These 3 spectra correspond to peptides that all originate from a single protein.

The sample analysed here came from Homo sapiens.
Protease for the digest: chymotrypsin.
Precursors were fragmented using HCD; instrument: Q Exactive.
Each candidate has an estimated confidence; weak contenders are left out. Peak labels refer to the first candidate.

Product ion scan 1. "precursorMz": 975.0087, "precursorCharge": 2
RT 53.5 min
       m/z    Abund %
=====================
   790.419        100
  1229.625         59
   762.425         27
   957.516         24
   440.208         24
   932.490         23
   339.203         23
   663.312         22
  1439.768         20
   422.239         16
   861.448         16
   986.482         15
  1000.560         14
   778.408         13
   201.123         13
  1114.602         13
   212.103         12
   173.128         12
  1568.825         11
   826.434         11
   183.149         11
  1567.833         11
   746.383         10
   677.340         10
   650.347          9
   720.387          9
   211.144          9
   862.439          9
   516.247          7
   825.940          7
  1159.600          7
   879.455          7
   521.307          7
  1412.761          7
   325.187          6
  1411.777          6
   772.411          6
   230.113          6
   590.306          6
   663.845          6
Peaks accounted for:
y6	720.387
y10	1159.600
b5	590.306
b6 +S	677.340
b7 +L	790.419
b9 +PI	1000.560
b10 +N	1114.602
b11 +D	1229.625
b12^2 +P	663.845
b13 +L	1439.768
b14 +Q	1567.833
b7-H2O	772.411
b15-H2O^2	825.940
b15-NH3^2	826.434
a7	762.425
a13	1411.777
int. SL-CO	173.128
int. LP-CO	183.149
int. SL	201.123
int. LP	211.144
int. QT-H2O	212.103
int. QT	230.113
int. PIN	325.187
int. PLQ	339.203
int. PINDPL	650.347
b14+i	1568.825
Shortlist:
  TRFANSLPINDPLQTVY, 0.99

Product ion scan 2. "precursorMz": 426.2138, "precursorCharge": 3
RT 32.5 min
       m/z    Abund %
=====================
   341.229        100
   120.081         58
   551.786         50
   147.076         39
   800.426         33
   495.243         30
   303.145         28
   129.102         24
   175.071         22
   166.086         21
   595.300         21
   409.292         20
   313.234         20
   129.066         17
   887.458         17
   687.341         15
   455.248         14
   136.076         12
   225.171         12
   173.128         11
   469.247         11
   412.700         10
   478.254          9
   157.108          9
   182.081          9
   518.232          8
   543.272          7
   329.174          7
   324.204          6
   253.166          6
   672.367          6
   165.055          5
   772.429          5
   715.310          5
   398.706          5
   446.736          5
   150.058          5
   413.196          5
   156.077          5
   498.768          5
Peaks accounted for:
y1 +F	166.086
y2 +H	303.145
y4 +SQ	518.232
y8^2	495.243
y9^2 +L	551.786
y10^2 +S	595.300
b2 +SS	175.071
y3-H2O	413.196
y9-NH3^2	543.272
a2	147.076
F immonium	120.081
Shortlist:
  SSLSREVSQHF, 0.99

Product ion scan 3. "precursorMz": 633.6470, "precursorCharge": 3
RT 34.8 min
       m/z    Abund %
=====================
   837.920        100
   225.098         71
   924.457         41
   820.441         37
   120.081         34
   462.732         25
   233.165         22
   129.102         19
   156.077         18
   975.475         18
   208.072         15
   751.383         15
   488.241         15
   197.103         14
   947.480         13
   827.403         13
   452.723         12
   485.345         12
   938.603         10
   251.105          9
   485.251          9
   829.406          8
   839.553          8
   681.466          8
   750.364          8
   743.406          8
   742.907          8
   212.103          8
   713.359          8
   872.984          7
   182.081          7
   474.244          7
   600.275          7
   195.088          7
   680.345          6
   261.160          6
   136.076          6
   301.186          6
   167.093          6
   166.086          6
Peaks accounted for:
y1 +Y	182.081
y3 +RF	485.251
y4 +D	600.275
y5 +L	713.359
y6 +N	827.403
y7 +P	924.457
y7^2	462.732
y15^2	837.920
b2 +SH	225.098
b7	750.364
b9^2 +PG	452.723
b10 +A	975.475
b10^2	488.241
b8-H2O	829.406
a2	197.103
a10	947.480
int. PN	212.103
F immonium	120.081
Y immonium	136.076
Shortlist:
  SHPRQSGPGAPNLDRFY, 0.99

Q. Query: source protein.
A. Protein transport protein Sec16A (SEC16A, O15027).